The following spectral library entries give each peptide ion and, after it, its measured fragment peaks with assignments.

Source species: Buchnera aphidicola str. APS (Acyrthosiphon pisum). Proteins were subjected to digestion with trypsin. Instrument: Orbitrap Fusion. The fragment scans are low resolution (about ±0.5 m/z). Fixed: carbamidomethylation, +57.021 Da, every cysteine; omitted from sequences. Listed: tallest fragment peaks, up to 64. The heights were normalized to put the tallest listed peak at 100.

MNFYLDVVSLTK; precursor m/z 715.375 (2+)
120.1	93	F immonium
129.3	43	?
130.2	26	?
136.0	34	Y immonium
147.1	47	y1
159.1	31	?
175.2	36	?
183.2	29	?
185.2	44	?
187.2	29	?
197.2	31	?
199.1	45	?
201.1	57	?
213.2	39	?
227.2	31	?
229.2	40	?
235.2	100	?
244.4	28	?
245.3	25	?
246.1	85	b2
248.2	31	y2
249.2	35	?
251.1	35	?
263.1	50	?
277.3	26	?
283.1	26	?
290.2	24	?
300.3	26	?
314.3	27	?
362.1	25	?
364.2	28	?
383.2	28	?
393.3	48	b3
395.2	26	?
397.3	42	?
411.4	41	?
425.3	28	?
448.3	41	y4
486.4	25	?
487.4	25	?
496.4	23	?
511.3	47	?
547.5	34	y5
589.8	23	?
623.8	23	?
631.6	26	?
641.8	26	?
646.5	27	y6
697.5	32	?
729.6	27	?
739.9	23	?
761.4	82	y7
762.4	27	y7+i
779.7	25	?
809.5	25	?
810.5	37	?
819.8	23	?
874.6	60	y8
951.6	24	?
1037.7	34	y9
1038.6	70	?
1167.8	24	?
1184.7	36	y10
1185.8	23	y10+i
Estimated confidence: 0.99